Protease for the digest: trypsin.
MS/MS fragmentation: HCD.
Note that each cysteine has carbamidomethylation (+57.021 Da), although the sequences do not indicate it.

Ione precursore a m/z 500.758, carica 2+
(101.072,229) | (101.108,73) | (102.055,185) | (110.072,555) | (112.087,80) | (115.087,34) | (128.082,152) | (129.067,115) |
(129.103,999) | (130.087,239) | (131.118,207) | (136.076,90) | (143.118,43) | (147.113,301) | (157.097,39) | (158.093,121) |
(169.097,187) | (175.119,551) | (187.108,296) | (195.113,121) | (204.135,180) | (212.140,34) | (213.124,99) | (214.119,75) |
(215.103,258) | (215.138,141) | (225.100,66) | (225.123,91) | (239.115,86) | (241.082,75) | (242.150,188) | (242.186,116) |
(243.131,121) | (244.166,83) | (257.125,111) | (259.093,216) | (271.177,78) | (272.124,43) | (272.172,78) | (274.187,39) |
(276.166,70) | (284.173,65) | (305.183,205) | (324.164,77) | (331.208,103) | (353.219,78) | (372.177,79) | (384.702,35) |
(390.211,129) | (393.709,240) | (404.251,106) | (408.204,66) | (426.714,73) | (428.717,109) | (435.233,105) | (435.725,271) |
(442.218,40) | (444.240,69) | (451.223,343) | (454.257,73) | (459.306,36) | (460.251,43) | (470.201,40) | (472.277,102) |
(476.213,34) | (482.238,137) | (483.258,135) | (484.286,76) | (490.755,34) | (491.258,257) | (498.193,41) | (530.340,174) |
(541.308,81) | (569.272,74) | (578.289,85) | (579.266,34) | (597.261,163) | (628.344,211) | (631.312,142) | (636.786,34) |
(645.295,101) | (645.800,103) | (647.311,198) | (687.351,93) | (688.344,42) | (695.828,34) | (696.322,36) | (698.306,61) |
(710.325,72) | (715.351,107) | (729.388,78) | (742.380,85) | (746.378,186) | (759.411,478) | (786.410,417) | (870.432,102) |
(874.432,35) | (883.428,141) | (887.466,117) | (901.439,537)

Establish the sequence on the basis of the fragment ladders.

Precursor m/z = 500.758, charge = 2+, neutral mass = 999.501 Da.

The y ladder begins at 19.018 (water plus a proton) and is read from the C-terminus:
y1 147.113: +128.095 = K
y2 204.135: +57.022 = G
y3 305.183: +101.048 = T
y4 404.251: +99.068 = V
y5 541.308: +137.057 = H
y6 628.344: +87.036 = S
y7 729.388: +101.044 = T
y8 786.410: +57.022 = G
y9 901.439: +115.029 = D
From the last y ion to the whole peptide (MH+): 99.07 = V

With a proton (1.007) as the starting point, the b ladder from the N-terminus reads:
b2 215.103: +214.096 = possibly D + V
b3 272.124: +57.021 = G
b ion 597.261: +325.137 = a stretch of undetermined residues

Matched peptide: VDGTSHVTGK. Calculated mass: 999.499 Da.

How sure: confident
Peak assignments:
mz,ion
101.108,Imm-K
110.072,Imm-H
129.103,y1-H2O
130.087,y1-NH3
147.113,y1
187.108,a2
204.135,y2
215.103,b2
272.124,b3
305.183,y3
384.702,y8-H2O++
393.709,y8++
404.251,y4
442.218,y9-H2O++
451.223,y9++
541.308,y5
569.272,a6
597.261,b6
628.344,y6
729.388,y7
786.410,y8
883.428,y9-H2O
901.439,y9